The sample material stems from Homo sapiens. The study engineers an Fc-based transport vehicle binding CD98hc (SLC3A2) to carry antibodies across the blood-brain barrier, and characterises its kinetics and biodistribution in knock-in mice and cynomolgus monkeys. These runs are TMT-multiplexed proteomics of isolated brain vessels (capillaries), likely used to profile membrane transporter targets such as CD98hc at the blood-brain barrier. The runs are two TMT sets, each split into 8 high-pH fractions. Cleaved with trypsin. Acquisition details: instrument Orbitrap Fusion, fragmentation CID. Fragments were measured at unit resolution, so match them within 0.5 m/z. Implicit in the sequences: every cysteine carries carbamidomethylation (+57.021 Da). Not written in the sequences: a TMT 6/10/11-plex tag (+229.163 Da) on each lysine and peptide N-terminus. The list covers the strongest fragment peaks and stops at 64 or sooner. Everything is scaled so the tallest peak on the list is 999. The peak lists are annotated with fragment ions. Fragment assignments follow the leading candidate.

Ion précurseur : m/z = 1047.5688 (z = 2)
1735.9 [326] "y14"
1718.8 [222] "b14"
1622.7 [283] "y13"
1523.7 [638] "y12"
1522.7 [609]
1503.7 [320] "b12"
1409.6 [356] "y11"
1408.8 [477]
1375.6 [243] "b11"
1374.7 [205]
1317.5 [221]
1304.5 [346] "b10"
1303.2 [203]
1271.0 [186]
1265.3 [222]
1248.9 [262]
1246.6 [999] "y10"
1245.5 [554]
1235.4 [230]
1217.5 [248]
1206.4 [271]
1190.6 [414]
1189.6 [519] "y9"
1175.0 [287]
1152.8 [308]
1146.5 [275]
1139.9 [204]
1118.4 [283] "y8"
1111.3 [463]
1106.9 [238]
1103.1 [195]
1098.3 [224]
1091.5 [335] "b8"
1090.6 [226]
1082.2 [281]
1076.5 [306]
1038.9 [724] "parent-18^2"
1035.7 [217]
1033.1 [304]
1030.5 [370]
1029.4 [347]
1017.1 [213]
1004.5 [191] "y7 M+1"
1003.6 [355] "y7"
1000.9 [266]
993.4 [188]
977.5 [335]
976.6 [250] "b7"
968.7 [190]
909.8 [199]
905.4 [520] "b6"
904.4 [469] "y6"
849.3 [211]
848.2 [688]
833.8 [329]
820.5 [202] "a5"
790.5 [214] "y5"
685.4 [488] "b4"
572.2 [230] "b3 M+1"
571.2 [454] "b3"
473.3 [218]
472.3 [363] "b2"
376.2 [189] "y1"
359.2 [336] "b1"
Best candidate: ELVNYGAN[+0.9840]VNAQSQK
Match probability: 95%
Matched intensity: 47%
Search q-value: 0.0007
Source protein: Ankyrin-1 (ANK1, P16157)
Taxon: Homo sapiens
Measured neutral mass: 2093.123 Da
Stretches of unproven order: S13-Q14